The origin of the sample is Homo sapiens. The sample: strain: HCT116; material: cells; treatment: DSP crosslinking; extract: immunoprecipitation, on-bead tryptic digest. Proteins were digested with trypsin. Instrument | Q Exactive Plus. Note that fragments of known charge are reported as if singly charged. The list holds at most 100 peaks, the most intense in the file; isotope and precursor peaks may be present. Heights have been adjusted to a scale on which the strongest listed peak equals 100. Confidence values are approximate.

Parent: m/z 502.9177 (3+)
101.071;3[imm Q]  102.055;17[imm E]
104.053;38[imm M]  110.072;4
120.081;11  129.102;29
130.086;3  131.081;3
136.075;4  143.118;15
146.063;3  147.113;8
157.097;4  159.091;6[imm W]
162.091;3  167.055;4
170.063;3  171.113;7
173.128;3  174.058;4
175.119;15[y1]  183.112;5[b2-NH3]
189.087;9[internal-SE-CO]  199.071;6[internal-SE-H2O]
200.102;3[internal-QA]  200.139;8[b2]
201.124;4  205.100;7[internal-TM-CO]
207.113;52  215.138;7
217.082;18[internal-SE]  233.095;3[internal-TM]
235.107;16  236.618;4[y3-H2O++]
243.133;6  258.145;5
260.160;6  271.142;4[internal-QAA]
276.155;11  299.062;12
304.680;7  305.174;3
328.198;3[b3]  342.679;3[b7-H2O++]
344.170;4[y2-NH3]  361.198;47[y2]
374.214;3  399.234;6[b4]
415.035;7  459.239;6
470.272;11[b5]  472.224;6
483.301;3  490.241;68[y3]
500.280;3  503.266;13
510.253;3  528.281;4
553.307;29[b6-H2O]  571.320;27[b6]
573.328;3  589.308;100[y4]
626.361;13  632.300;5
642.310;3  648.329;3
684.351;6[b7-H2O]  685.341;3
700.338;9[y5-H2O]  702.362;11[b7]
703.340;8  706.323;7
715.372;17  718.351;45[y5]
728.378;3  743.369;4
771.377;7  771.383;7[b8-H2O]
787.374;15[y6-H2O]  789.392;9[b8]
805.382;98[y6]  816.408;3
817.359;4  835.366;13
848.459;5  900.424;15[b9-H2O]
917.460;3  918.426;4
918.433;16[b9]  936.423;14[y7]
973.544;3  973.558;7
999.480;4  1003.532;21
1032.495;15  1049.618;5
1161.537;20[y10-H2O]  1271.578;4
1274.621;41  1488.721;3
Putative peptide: AKQAATMSEVEWR
Match confidence: 99%
Mods: none; Elemental formula: C64H103N19O21S; Calculated mass: 1505.7297 Da; Error: +1.1 ppm; Backbone bonds with an ion: 11 of 12; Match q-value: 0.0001; Protein match: Signal recognition particle subunit SRP68 (SRP68, Q9UHB9); Protein positions: 287-299; Organism: Homo sapiens